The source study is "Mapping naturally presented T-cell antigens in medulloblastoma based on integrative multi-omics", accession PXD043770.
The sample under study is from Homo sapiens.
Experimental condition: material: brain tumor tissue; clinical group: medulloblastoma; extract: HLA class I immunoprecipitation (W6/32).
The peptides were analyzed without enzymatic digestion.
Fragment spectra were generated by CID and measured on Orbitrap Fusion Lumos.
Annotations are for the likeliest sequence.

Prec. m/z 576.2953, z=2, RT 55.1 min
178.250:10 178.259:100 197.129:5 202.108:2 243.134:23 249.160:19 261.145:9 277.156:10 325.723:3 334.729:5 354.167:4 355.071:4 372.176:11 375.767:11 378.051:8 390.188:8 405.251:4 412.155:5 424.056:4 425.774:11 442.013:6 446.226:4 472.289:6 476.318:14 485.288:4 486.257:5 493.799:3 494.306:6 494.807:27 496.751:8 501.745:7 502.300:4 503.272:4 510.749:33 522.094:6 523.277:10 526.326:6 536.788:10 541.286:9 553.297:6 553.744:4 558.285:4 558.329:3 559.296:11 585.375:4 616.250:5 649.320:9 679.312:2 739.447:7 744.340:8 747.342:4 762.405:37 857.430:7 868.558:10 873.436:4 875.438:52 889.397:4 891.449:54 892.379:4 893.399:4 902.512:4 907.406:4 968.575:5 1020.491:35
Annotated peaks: 261.145 (y2 +EL) | 390.188 (y3 +E) | 503.272 (y4 +I) | 747.342 (y6 +DE) | 875.438 (y7 +K) | 277.156 (b2 +YL) | 405.251 (b3 +K) | 649.320 (b5 +DE) | 762.405 (b6 +I) | 891.449 (b7 +E) | 446.226 (b7^2+) | 1020.491 (b8 +E) | 510.749 (b8^2+) | 243.134 (y2-H2O) | 372.176 (y3-H2O) | 857.430 (y7-H2O) | 873.436 (b7-H2O) | 501.745 (b8-H2O^2+) | 249.160 (a2) | 486.257 (int LKDE)
Peptide call: YLKDEIEEL (confidence 99%)
Calculated mass: 1150.5758 Da; Precursor error: +0.2 ppm; Explained intensity: 47%; Backbone bonds with an ion: 6 of 8; Precursor neutral mass: 1150.576 Da
Likely co-fragmented peptide: TM[+15.9949]YPGLPSRL (2+, m/z 575.80): 412.155 (b3) | 472.289 (y4) | 585.375 (y5) | 679.312 (b6) | 739.447 (y7) | 902.512 (y8)